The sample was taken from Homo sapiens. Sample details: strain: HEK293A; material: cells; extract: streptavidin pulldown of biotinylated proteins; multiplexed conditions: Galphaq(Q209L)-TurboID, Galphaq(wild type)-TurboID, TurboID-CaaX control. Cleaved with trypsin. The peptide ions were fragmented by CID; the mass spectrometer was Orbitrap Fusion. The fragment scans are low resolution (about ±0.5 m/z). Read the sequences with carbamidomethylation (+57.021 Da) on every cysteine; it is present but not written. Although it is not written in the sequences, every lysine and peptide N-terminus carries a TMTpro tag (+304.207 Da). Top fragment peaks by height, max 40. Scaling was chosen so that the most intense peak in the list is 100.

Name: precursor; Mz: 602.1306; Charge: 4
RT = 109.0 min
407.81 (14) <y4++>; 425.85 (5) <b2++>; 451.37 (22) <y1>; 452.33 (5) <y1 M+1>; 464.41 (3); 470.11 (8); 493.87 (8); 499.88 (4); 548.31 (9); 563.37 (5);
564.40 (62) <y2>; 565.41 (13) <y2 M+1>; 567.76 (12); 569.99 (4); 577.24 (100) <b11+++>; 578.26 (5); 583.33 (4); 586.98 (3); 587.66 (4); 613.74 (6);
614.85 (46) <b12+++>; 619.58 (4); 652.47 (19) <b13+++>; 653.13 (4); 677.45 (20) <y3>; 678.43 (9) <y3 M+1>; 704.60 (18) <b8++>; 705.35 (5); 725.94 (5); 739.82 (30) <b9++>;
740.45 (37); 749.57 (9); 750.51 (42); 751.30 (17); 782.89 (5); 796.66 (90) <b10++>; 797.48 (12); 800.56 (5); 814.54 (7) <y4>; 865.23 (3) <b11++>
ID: LKGSGNLEAIHIIK
P(correct): 99%
Molecular formula: C91[13C]21H192N22[15N]6O28
Calculated mass: 2404.4988 Da
Mass error: -2.3 ppm
Neutral mass: 2404.493 Da
Order not shown by the fragments: L1-K2, G3-E8